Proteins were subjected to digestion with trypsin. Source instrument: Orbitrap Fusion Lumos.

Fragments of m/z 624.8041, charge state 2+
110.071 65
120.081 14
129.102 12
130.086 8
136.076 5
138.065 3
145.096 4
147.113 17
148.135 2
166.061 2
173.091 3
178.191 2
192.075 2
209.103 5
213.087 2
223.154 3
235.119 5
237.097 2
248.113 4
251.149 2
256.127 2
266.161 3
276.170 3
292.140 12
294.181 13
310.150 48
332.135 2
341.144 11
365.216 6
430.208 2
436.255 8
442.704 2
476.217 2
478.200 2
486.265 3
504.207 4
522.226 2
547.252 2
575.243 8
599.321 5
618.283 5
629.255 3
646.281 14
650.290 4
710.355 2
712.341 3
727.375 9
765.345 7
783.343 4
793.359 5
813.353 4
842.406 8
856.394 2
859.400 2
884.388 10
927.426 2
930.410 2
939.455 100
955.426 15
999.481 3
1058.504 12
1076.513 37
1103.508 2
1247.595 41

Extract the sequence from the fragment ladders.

In neutral form, the 2+ precursor at m/z 624.8041 has a mass of 1247.594 Da.

y series from the C-terminal end, starting value H2O + H+ (19.018):
y1 147.113: +128.095 = K
y2 294.181: +147.068 = F
y3 365.216: +71.035 = A
y4 436.255: +71.039 = A
y5 599.321: +163.066 = Y
y6 727.375: +128.054 = Q
y7 842.406: +115.031 = D
y8 939.455: +97.049 = P
y9 1076.513: +137.058 = H
Taking the last y ion from MH+ leaves 172.09 = a gap (could be A + T, in either order)

b series, read from the N-terminus, beginning at a proton (1.007):
b2 173.091: +172.084 = a gap (could be A + T, in either order)
b3 310.150: +137.059 = H
b5 522.226: +212.076 = a gap (could be D + P, in either order)
b6 650.290: +128.064 = Q
b7 813.353: +163.063 = Y
b8 884.388: +71.035 = A
b9 955.426: +71.038 = A
MH+ minus water minus the last b ion: 275.16 = a gap (could be F + K, in either order)

What the steps support is [172.084]HPDQYAAFK; they leave the rest open.

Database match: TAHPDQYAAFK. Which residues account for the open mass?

- TA: calculated 172.085, observed 172.084
The peptide's calculated mass is 1247.593 Da.

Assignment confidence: confident, 99%
Peak annotations: 110.071 Imm-H | 120.081 Imm-F | 129.102 y1-H2O | 130.086 y1-NH3 | 136.076 Imm-Y | 145.096 a2 | 147.113 y1 | 173.091 b2 | 209.103 internal AH | 213.087 internal PD | 235.119 internal HP | 276.170 y2-H2O | 292.140 b3-H2O | 294.181 y2 | 310.150 b3 | 341.144 internal PDQ | 365.216 y3 | 436.255 y4 | 442.704 b8^2 | 504.207 internal PDQY | 522.226 b5 | 575.243 internal PDQYA | 599.321 y5 | 646.281 internal PDQYAA | 650.290 b6 | 710.355 y6-NH3 | 727.375 y6 | 813.353 b7 | 842.406 y7 | 856.394 a8 | 884.388 b8 | 927.426 a9 | 939.455 y8 | 955.426 b9 | 1058.504 y9-H2O | 1076.513 y9